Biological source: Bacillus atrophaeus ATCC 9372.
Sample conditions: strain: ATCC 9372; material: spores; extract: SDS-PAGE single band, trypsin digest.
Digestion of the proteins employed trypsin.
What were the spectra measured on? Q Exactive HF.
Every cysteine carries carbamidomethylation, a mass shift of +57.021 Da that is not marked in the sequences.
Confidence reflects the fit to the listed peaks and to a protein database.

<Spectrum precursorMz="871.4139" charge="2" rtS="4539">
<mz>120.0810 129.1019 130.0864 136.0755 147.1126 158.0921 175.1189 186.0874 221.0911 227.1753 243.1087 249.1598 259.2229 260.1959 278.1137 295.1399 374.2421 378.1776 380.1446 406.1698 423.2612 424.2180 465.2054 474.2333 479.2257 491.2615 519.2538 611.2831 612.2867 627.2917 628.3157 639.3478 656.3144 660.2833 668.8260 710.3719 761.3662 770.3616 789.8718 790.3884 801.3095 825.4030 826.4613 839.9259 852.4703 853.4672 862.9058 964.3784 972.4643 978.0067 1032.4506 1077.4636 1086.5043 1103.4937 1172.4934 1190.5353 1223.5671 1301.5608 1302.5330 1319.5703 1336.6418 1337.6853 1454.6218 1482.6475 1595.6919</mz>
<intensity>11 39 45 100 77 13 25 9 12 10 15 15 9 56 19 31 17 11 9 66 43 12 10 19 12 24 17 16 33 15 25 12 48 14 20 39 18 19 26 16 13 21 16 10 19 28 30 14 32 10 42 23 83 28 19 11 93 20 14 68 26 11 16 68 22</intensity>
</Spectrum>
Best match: YGGQIHNFDASEYIK - 0.99
PTMs: none
Formula: C79H112N20O25
Calculated mass: 1740.8107 Da
Mass error: +1.4 ppm
Intensity explained: 79%
Bond coverage: 14 of 14
Source protein: 3-oxoacyl-(Acyl-carrier-protein) synthase 2 (BATR1942_00925, A0ABM5LTI8)
Residues: 48-62
Organism: Bacillus atrophaeus
Observed mass: 1740.813 Da
Assignments:
mz,ion
120.08,F immonium
129.10,y1-H2O
130.09,y1-NH3
136.08,Y immonium
147.11,y1
158.09,internal-GQ-CO
186.09,internal-GQ
221.09,b2
243.11,internal-GGQ
260.20,y2
278.11,b3
378.18,a4
380.14,internal-SEY
406.17,b4
423.26,y3
491.26,a5
519.25,b5
612.29,y10^2
628.32,a6
656.31,b6
660.28,b12^2
668.83,y11^2
710.37,y6
761.37,y13^2
770.36,b7
789.87,y14^2
825.40,y7
862.91,prec-NH3^2
972.46,y8
1032.45,b9
1086.50,y9
1103.49,b10
1172.49,b11-H2O
1190.54,b11
1223.57,y10
1301.56,b12-H2O
1302.53,b12-NH3
1319.57,b12
1336.64,y11
1454.62,a13
1482.65,b13
1595.69,b14